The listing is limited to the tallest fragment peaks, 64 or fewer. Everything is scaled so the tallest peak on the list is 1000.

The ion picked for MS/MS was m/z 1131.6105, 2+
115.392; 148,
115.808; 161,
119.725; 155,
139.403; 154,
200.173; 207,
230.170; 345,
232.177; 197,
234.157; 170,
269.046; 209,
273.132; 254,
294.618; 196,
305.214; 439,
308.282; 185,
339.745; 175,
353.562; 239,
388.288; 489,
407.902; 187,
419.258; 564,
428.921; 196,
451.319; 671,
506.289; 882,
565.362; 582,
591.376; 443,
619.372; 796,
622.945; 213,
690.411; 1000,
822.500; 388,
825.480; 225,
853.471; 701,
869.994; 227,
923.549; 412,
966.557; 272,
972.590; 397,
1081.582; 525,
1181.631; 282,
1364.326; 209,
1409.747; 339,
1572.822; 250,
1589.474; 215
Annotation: b4 at 690.411, b2 at 506.289, b3 at 619.372, b5 at 853.471, y1 at 451.319, y2 at 565.362, b1 at 419.258, b7 at 1081.582, a3 at 591.376, cleaved tag at 305.214, y6 at 923.549, y5 at 822.500, y10 at 1409.747, y8 at 1181.631, b6 at 966.557, a5 at 825.480
Proposed sequence: (+304.21)-NSIAYLDEETGSLNK(+304.21) - 99%
Elemental formula: C86[13C]14H162N20[15N]4O34 | Mass error: +1.2 ppm | Backbone bonds with an ion: 11 of 14 | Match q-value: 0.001 | Protein match: Collagen alpha-2(I) chain (Col1a2, Q01149) | Protein positions: 1280-1294 | Protein's organism: Mus musculus | Residues whose order the peaks leave open: G11-L13

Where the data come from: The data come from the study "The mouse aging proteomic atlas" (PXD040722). The sample originates from Mus musculus. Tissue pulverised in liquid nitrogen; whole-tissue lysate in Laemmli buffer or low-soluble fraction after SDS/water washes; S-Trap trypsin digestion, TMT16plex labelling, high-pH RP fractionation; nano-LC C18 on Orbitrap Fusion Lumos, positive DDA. The sample: strain: C57BL/6J; genotype: wild type; mixed in run: ages 6, 15, 24 and 30 months. Digestion protease: trypsin. MS instrument: Orbitrap Fusion Lumos.